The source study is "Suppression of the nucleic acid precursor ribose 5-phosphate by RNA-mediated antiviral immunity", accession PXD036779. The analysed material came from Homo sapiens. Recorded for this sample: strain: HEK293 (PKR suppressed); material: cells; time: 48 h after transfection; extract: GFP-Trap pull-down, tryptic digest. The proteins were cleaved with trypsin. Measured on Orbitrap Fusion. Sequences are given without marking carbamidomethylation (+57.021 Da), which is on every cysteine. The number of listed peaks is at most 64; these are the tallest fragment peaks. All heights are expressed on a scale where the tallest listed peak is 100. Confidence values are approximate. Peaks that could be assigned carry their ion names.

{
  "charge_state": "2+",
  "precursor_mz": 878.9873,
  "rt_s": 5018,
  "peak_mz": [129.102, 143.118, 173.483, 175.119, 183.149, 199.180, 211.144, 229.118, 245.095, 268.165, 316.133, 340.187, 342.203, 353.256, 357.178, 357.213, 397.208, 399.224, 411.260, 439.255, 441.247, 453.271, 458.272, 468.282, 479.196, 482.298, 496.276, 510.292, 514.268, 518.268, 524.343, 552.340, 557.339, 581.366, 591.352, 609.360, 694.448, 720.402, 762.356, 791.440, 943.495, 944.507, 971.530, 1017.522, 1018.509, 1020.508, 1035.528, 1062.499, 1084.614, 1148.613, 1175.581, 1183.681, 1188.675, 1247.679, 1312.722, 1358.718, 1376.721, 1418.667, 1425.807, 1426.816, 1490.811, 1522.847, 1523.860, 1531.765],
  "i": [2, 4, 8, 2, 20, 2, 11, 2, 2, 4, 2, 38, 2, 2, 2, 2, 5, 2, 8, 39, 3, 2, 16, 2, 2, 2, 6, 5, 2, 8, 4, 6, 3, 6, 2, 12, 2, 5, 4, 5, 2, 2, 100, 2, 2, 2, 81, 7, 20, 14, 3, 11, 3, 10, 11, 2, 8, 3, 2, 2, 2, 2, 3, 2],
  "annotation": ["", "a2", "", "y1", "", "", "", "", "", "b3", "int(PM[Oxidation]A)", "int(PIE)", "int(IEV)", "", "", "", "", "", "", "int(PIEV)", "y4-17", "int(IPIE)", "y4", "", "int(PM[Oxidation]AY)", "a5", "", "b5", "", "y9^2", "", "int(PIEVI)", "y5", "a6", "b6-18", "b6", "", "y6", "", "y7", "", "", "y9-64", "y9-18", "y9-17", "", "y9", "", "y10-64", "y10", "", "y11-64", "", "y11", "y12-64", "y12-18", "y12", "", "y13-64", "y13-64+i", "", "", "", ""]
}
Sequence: GIPIEVIPM[Oxidation]AYVPVSR (prob. 0.99)
Chemical formula: C81H133N19O22S | Calculated monoisotopic mass: 1755.9593 Da | Mass error: +0.4 ppm | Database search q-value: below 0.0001 | From protein: Ribose-5-phosphate isomerase (RPIA, P49247) | Taxon: Homo sapiens | Observed mass: 1755.960 Da